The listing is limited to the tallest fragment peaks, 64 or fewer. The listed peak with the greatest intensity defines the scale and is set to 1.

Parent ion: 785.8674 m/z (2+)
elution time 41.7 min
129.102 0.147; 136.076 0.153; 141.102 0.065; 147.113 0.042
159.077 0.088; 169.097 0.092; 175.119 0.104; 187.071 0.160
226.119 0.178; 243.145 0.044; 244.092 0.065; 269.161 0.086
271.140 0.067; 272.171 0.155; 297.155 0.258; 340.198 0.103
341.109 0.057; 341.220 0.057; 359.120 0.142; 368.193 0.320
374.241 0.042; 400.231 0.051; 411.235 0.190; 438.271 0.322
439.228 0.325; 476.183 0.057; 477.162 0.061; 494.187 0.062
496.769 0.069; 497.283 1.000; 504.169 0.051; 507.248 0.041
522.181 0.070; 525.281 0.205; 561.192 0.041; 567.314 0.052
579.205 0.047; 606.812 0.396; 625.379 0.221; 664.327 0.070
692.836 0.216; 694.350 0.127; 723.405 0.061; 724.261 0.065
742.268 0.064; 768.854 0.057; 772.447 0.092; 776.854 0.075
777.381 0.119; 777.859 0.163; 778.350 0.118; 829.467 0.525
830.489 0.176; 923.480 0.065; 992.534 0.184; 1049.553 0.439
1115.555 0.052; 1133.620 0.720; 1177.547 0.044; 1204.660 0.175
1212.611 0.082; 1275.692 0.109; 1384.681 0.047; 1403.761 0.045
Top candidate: GEGDYGYGFKPGAPR (0.99)
PTMs: none
Calculated monoisotopic mass: 1569.7212 Da
Intensity explained: 54%
Bond coverage: 12 of 14
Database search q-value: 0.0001
Measured neutral mass: 1569.720 Da
Peaks accounted for: y1 (175.12), y2 (272.17), y4 (400.23), y5 (497.28), y6 (625.38), y7 (772.45), y8 (829.47), y9 (992.53), y9(2+) (496.77), y10 (1049.55), y10(2+) (525.28), y11 (1212.61), y11(2+) (606.81), y12(2+) (664.33), y13(2+) (692.84), b2 (187.07), b3 (244.09), b4 (359.12), b5 (522.18), b6 (579.21), b7 (742.27), b4-H2O (341.11), b5-H2O (504.17), b6-H2O (561.19), b7-H2O (724.26), a2 (159.08), a5 (494.19), AP-CO internal (141.10), AP internal (169.10), PGA internal (226.12), immonium Y (136.08)

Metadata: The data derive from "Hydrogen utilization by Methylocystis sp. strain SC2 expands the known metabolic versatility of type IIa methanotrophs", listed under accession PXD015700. Organism: Methylocystis hydrogenophila. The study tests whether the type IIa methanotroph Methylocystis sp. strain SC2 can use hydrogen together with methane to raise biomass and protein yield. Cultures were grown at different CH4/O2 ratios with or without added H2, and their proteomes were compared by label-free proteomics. The sample: strain: SC2; material: cells. The peptides result from digestion with trypsin. Acquisition instrument: Q Exactive.